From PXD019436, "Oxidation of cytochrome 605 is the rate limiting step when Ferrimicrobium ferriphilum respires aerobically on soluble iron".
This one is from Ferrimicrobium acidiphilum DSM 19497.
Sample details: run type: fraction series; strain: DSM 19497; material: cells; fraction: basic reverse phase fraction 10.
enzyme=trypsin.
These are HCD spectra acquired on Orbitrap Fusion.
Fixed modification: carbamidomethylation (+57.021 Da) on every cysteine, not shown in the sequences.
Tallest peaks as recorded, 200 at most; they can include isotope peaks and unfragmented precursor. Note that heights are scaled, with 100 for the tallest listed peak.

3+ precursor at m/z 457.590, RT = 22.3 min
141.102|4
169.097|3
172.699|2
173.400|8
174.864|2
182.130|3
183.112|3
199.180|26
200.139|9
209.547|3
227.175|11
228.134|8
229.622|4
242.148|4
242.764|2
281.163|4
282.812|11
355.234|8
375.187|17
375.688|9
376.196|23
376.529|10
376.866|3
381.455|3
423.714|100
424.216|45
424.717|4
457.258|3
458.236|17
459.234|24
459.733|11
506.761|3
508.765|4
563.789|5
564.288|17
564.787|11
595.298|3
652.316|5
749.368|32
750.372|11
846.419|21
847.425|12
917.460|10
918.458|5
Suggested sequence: LIQVAPPGHPEGR
Probability correct: 99%
Formula: C61H99N19O17
Calculated monoisotopic mass: 1369.7466 Da
Explained intensity: 81%
From protein: Alanine racemase N-terminal domain-containing protein (FEAC_15670, A0A0D8FTM9)
Position in protein: 119-131
Taxon: Ferrimicrobium acidiphilum
Precursor neutral mass: 1369.748 Da
Cleavage: one end was not made by the enzyme
Matched peaks: [(229.622, "y4(2+)"), (595.298, "y5"), (652.316, "y6"), (749.368, "y7"), (375.187, "y7(2+)"), (846.419, "y8"), (423.714, "y8(2+)"), (917.460, "y9"), (459.234, "y9(2+)"), (508.765, "y10(2+)"), (227.175, "b2"), (355.234, "b3"), (563.789, "y11-18(2+)"), (564.288, "y11-17(2+)"), (199.180, "a2"), (141.102, "int. AP-28"), (169.097, "int. AP"), (200.139, "int. QV-28"), (228.134, "int. QV"), (242.148, "int. IQ"), (375.688, "y7(2+) iso1"), (424.216, "y8(2+) iso1"), (424.717, "y8(2+) iso2"), (459.733, "y9(2+) iso1"), (564.787, "y11-17(2+) iso1"), (750.372, "y7 iso1"), (847.425, "y8 iso1"), (918.458, "y9 iso1")]